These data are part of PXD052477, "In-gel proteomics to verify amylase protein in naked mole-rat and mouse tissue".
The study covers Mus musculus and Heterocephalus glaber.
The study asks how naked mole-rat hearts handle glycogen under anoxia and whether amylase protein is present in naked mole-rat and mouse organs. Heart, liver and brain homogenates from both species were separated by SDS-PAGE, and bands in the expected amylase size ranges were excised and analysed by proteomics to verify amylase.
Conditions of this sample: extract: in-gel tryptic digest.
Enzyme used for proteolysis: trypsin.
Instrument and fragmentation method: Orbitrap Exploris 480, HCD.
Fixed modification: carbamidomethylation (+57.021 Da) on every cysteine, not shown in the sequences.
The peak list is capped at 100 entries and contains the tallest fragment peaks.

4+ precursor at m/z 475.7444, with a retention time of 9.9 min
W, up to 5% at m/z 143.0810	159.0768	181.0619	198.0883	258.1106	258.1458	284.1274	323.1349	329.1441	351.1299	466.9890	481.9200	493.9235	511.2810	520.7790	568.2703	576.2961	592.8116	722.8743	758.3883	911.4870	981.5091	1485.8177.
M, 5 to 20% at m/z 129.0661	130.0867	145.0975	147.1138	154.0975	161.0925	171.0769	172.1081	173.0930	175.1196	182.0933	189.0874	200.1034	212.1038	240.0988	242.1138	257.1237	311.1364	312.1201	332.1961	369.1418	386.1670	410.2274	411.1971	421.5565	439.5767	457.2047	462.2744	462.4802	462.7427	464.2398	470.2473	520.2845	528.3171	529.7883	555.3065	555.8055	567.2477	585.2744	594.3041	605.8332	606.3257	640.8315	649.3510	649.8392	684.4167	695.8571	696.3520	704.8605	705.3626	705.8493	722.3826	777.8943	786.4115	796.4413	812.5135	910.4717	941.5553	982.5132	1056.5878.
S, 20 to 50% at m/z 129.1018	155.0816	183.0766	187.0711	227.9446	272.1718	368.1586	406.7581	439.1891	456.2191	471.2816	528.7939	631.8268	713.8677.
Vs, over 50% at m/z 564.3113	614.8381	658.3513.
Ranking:
- QAEGAQSTADEKRPVGQK | confident, 99%
Elemental formula: C77H130N26O30
Monoisotopic mass: 1898.9446 Da
Bonds covered: 14 of 17
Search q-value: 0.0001
Neutral mass: 1898.948 Da
Marked peaks:
129.07 → internal GA
129.10 → y1-H2O
130.09 → y1-NH3
145.10 → internal TA-CO
147.11 → y1
155.08 → internal TA-H2O
159.08 → internal EG-CO
161.09 → internal ST-CO
171.08 → internal ST-H2O
172.11 → a2
173.09 → internal TA
182.09 → b2-H2O
183.08 → b2-NH3
187.07 → internal EG
189.09 → internal ST
200.10 → b2
240.10 → internal AEG-H2O
257.12 → internal GAQ
258.11 → internal AEG
258.15 → y2-NH3
311.14 → b3-H2O
312.12 → b3-NH3
329.14 → b3
332.20 → y3
368.16 → b4-H2O
369.14 → b4-NH3
386.17 → b4
406.76 → y7²⁺
410.23 → y11³⁺
439.19 → b5-H2O
457.20 → b5
462.27 → y8-H2O²⁺
471.28 → y8²⁺
481.92 → y13³⁺
511.28 → y5-NH3
520.28 → y9-NH3²⁺
528.32 → y5
528.79 → y9²⁺
555.31 → y10-H2O²⁺
555.81 → y10-NH3²⁺
564.31 → y10²⁺
567.25 → b6-H2O
605.83 → y11-H2O²⁺
606.33 → y11-NH3²⁺
614.84 → y11²⁺
649.35 → y12-H2O²⁺
649.84 → y12-NH3²⁺
658.35 → y12²⁺
684.42 → y6
713.87 → y13-NH3²⁺
722.38 → y13²⁺
777.89 → y15-NH3²⁺
786.41 → y15²⁺
812.51 → y7
941.56 → y8
1056.59 → y9